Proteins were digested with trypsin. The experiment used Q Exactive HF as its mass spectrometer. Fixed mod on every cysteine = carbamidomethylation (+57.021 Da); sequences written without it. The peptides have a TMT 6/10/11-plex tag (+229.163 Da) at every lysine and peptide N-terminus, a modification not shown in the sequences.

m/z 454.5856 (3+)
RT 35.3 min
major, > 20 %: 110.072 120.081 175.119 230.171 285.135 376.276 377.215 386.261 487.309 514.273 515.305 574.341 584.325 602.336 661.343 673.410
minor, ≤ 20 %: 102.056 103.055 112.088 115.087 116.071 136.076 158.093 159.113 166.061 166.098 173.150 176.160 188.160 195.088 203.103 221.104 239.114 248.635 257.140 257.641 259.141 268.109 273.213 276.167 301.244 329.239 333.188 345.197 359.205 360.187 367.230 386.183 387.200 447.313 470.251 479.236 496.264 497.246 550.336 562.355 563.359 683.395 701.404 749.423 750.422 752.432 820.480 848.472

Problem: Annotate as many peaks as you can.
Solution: y1 175.119; y2 276.167; y3 377.215; y4 514.273; y4++ 257.641; y5 661.343; b1 329.239; b2 386.261; b3 515.305; b4 602.336; b5 701.404; b6 848.472; y1-NH3 158.093; y2-NH3 259.141; y3-H2O 359.205; y3-NH3 360.187; y4-H2O 496.264; y4-NH3 497.246; y4-H2O++ 248.635; b4-H2O 584.325; b5-H2O 683.395; a1 301.244; a3 487.309; a4 574.341; a5 673.410; a6 820.480; internal-TT 203.103; internal-HT-H2O 221.104; internal-HT 239.114; internal-FH-CO 257.140; internal-FH 285.135; internal-FHT 386.183; imm(E) 102.056; imm(H) 110.072; imm(R-NH3) 112.088; imm(F) 120.081; tag ion 230.171

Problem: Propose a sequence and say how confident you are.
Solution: VGESVFHTTR, 0.99

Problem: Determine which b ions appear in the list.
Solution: b1, b2, b3, b4, b5 and b6.

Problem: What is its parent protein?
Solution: NADH dehydrogenase [ubiquinone] 1 alpha subcomplex subunit 13 (Ndufa13, Q9ERS2), residues 106 to 115.